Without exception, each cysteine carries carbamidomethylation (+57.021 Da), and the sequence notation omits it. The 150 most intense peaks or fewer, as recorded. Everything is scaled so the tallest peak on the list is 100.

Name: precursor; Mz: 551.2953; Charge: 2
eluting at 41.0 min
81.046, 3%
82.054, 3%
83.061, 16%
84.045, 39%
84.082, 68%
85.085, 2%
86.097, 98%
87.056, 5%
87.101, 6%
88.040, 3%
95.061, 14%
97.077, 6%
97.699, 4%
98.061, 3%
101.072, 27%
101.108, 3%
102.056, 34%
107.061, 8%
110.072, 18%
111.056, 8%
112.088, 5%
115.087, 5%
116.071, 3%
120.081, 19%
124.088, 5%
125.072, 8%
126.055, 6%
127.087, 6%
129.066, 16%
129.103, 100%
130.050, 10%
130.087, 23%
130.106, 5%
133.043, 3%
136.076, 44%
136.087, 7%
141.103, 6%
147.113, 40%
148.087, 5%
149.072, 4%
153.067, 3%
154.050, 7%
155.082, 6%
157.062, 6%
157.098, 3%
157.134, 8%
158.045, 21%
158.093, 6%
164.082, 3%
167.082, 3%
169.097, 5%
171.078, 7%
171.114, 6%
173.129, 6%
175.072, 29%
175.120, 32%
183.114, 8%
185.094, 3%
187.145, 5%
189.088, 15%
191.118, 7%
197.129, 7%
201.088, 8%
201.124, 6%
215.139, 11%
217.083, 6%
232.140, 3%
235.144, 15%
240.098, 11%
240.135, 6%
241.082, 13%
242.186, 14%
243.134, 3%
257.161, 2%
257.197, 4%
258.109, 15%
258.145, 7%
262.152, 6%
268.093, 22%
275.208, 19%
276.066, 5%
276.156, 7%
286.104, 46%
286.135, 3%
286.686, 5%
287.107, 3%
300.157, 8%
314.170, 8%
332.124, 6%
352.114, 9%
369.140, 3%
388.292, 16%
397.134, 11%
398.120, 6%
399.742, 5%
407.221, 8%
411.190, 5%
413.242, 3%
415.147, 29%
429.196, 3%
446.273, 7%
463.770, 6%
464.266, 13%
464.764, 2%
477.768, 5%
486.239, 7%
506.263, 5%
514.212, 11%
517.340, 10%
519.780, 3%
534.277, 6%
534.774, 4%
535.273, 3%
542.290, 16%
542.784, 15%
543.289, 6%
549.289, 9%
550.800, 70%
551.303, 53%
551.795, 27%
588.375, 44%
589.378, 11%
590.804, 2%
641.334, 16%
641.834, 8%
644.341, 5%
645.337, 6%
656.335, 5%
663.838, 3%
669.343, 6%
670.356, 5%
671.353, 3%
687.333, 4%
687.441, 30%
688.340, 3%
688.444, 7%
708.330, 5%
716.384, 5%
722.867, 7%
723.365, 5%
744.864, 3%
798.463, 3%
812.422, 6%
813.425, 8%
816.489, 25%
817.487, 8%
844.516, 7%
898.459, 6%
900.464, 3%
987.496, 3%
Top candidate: (fo)-EQEVAELKK, high
Monoisotopic mass: 1100.5714 Da; Matched intensity: 50%; Precursor neutral mass: 1100.576 Da
Fragment ions:
  84.045 E-H2O immonium
  84.082 K-NH3 immonium
  85.085 K-NH3 immonium 13C
  86.097 L/I immonium
  87.101 L/I immonium 13C
  101.072 Q immonium
  101.108 K immonium
  102.056 E immonium
  129.103 y1-H2O
  130.050 a1
  130.087 y1-NH3
  130.106 y1-H2O 13C
  147.113 y1
  158.045 b1
  257.197 y2-H2O
  258.109 a2
  268.093 b2-H2O
  275.208 y2
  286.104 b2
  287.107 b2 13C
  300.157 internal-EVA
  314.170 internal-AEL
  388.292 y3
  397.134 b3-H2O
  398.120 b3-NH3
  399.742 y7-H2O²⁺
  413.242 internal-VAEL
  415.147 b3
  429.196 internal-EVAE
  463.770 y8-H2O²⁺
  464.266 y8-NH3²⁺
  464.764 y8-NH3²⁺ 13C
  514.212 b4
  517.340 y4
  542.290 precursor-H2O²⁺
  542.784 precursor-NH3²⁺
  543.289 precursor-NH3²⁺ 13C
  588.375 y5
  589.378 y5 13C
  687.441 y6
  688.444 y6 13C
  798.463 y7-H2O
  816.489 y7
  817.487 y7 13C

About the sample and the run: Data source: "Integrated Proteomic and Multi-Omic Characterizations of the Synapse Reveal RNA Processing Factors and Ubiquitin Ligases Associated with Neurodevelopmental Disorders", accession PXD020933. The study's record names Homo sapiens and Mus musculus. Protease used: trypsin. Precursors were fragmented using HCD; instrument: Q Exactive.